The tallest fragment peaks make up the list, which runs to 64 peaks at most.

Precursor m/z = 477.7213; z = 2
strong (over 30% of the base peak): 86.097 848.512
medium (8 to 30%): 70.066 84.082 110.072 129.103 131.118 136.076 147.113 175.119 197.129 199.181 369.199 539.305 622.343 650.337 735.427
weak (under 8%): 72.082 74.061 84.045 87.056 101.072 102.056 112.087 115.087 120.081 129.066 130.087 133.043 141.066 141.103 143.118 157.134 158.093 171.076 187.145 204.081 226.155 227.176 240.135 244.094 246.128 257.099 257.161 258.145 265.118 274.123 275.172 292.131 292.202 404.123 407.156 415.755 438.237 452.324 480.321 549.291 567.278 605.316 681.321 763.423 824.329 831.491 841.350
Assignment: LC[Carbamidomethyl]NEYQK - good
PTMs: carbamidomethylation on C2; Chemical formula: C40H63N11O14S; Calculated mass: 953.4277 Da; Share of listed intensity explained: 44%; Bonds covered: 6 of 6; Source protein: Carboxypeptidase E (Cpe, Q00493); Organism: Mus musculus; Termini: one end was not made by the enzyme
Peaks accounted for: 147.11: y1 +K, 275.17: y2 +Q, 438.24: y3 +Y, 567.28: y4 +E, 681.32: y5 +N, 841.35: y6 +C[Carbamidomethyl], 274.12: b2 +LC[Carbamidomethyl], 129.10: y1-18, 130.09: y1-17, 257.16: y2-18, 258.15: y2-17, 824.33: y6-17, 246.13: a2, 404.12: C[Carbamidomethyl]NE internal, 407.16: NEY internal, 84.05: imm. E-18, 84.08: imm. K-17, 86.10: imm. L/I, 87.06: imm. N, 101.07: imm. Q, 102.06: imm. E, 133.04: imm. C(cam), 136.08: imm. Y

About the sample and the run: Sample source (organism): Mus musculus. Experimental condition: strain: NOD; material: pancreatic islets. Enzyme used for proteolysis: trypsin. Measured on timsTOF. These are deconvoluted peaks, so an ion of higher charge, the precursor included, can appear at its 1+ m/z.